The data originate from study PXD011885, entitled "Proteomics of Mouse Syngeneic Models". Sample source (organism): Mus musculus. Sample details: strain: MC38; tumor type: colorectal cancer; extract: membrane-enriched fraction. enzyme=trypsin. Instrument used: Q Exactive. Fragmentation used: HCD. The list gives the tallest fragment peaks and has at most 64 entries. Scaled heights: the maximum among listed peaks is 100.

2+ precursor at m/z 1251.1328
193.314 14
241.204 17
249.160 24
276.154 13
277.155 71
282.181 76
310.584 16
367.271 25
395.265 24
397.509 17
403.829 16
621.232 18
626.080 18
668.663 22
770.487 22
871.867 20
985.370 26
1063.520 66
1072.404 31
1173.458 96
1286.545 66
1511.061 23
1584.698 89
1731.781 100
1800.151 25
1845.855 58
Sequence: IYVPALIFGQLLTSSNYDDDEK
P(correct): 90%
Competing matches: none
PTMs: none
Monoisotopic mass: 2500.2373 Da
Share of listed intensity explained: 73%
From protein: DNA topoisomerase 2-alpha (Top2a, Q01320)
Protein positions: 134-155
Observed mass: 2500.251 Da
Residues whose order the peaks leave open: I1-Y2, P4-I7, G9-L11, S15-Y17, E21-K22
Annotated peaks: {"249.16": "a2", "276.15": "y2", "277.16": "b2", "282.18": "internal-PAL", "395.27": "internal-PALI", "621.23": "y5", "770.49": "b7", "985.37": "y8", "1063.52": "y19++", "1072.40": "y9", "1173.46": "y10", "1286.55": "y11", "1584.70": "y14", "1731.78": "y15"}